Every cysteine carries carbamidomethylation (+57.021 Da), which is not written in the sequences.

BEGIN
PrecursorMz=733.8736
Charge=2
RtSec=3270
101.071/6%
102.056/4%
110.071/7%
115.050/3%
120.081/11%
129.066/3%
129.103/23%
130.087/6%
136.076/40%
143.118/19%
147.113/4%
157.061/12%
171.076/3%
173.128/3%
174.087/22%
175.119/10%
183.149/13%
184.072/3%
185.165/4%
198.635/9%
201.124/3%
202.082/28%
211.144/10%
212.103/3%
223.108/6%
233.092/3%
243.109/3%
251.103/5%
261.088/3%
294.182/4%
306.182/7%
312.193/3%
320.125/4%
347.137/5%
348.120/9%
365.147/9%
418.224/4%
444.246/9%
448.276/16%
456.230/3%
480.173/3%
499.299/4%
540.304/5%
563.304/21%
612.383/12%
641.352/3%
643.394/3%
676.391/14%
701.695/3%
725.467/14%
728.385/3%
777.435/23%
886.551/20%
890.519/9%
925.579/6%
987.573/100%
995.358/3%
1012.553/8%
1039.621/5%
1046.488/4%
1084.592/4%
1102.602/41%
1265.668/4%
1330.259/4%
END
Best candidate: NSYDPLTIDTSLK (99%)
Elemental formula: C64H103N15O24; Calculated mass: 1465.7300 Da; Precursor mass error: +1.8 ppm; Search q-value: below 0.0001; Protein: Carbamoyl phosphate synthase arginine-specific large chain (A0A3Q0KU51); Residues: 2232-2244; Taxon: Schistosoma mansoni; Measured neutral mass: 1465.733 Da; Stretches of unproven order: N1-S2, T10-L12
Labelled peaks: 147.113 [y1], 448.276 [y4], 563.304 [y5], 676.391 [y6], 777.435 [y7], 890.519 [y8], 987.573 [y9], 1102.602 [y10], 1265.668 [y11], 202.082 [b2], 365.147 [b3], 480.173 [b4], 129.103 [y1-H2O], 130.087 [y1-NH3], 1084.592 [y10-H2O], 184.072 [b2-H2O], 347.137 [b3-H2O], 348.120 [b3-NH3], 174.087 [a2], 173.128 [internal-SL-CO], 183.149 [internal-PL-CO], 201.124 [internal-SL], 211.144 [internal-PL], 223.108 [internal-SY-CO], 233.092 [internal-SY-H2O], 251.103 [internal-SY], 294.182 [internal-PLT-H2O], 312.193 [internal-PLT], 540.304 [internal-PLTID], 641.352 [internal-PLTIDT], 136.076 [Y immonium]

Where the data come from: Source organism: Schistosoma mansoni. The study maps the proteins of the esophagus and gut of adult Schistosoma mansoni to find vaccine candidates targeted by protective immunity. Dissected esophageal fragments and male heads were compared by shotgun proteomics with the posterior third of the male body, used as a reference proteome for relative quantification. Conditions of this sample: material: esophageal fragment; time: adult, 45 days after mouse infection. Peptides were produced with trypsin as the protease.